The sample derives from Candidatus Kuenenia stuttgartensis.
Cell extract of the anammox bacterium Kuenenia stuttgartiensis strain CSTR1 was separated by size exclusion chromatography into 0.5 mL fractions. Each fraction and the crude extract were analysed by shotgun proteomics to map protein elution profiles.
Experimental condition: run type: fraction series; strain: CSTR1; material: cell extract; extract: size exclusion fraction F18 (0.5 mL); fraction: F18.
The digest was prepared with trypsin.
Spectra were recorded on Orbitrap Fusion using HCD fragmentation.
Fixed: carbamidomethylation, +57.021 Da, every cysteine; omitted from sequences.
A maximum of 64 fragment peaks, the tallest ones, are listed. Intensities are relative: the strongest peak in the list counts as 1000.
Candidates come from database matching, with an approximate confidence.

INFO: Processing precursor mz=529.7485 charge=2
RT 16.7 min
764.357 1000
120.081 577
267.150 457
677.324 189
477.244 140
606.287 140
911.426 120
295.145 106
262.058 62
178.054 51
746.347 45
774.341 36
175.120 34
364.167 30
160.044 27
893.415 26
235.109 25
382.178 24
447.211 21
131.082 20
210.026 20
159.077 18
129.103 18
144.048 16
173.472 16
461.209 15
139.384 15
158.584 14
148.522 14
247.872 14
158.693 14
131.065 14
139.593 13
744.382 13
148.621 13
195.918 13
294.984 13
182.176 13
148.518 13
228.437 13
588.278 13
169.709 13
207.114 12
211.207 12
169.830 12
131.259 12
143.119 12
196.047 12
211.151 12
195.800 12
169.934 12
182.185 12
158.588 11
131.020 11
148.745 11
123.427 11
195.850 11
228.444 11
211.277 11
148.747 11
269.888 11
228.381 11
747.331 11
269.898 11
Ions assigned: [(175.12, "y1"), (477.24, "y4"), (606.29, "y5"), (677.32, "y6"), (764.36, "y7"), (911.43, "y8"), (295.15, "b2"), (382.18, "b3"), (588.28, "y5-18"), (746.35, "y7-18"), (747.33, "y7-17"), (893.42, "y8-18"), (447.21, "y8-18(2+)"), (364.17, "b3-18"), (267.15, "a2"), (131.08, "internal SA-28"), (159.08, "internal SA"), (207.11, "internal FS-28"), (235.11, "internal FS"), (120.08, "immonium F")]
Putative peptide: FFSAESNTR, 99%
Molecular formula: C46H67N13O16 | Error: -0.4 ppm | Share of listed intensity explained: 81% | Bond coverage: 6 of 8 | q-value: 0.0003 | Measured neutral mass: 1057.482 Da